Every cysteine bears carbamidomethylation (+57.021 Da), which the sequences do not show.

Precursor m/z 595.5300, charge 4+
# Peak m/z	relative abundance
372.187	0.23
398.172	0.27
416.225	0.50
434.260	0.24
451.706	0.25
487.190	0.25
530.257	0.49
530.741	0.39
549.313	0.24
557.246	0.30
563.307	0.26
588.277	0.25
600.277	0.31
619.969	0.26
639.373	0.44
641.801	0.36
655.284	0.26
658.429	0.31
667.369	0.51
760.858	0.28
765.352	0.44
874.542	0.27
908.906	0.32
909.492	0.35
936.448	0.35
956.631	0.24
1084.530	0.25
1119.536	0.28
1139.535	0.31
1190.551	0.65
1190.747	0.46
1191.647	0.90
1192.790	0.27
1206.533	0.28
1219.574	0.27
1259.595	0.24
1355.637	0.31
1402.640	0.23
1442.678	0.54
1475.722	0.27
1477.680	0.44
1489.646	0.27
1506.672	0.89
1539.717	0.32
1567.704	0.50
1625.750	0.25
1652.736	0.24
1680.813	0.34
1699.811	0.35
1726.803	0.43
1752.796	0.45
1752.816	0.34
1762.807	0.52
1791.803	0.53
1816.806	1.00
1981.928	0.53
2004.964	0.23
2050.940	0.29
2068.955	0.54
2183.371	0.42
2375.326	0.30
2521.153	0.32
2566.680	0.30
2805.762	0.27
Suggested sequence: FYSHM[+15.9949]VRPGDLTGHSDFHLF
Conf.: 55%
Competing matches: FYSHMVRP[+15.9949]GDLTGHSDFHLF (prob. 25%)
Observed mass: 2378.091 Da
Fragment assignments under the best match:
416.225  y3 +HLF
563.307  y4 +F
765.352  y6 +SD
451.706  y7++ +H
530.741  y9++ +TG
1442.678  y13
1981.928  y17
2068.955  y18 +S
398.172  b3 +FYS
1206.533  b10
1477.680  b13 +LTG
1816.806  b16 +HSD
908.906  b16++
655.284  b17+++ +F
1680.813  y15-NH3
2004.964  y18-CH4SO
2050.940  y18-H2O
1402.640  b12-H2O
1752.796  b16-CH4SO
487.190  internal-HSDF

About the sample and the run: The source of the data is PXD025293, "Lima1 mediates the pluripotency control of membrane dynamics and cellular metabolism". The sample was prepared from Mus musculus. Cleaved with trypsin. The mass spectrometer was timsTOF Pro. Peaks come from MaxQuant's processed lists, in which most multiply charged fragments are given as 1+.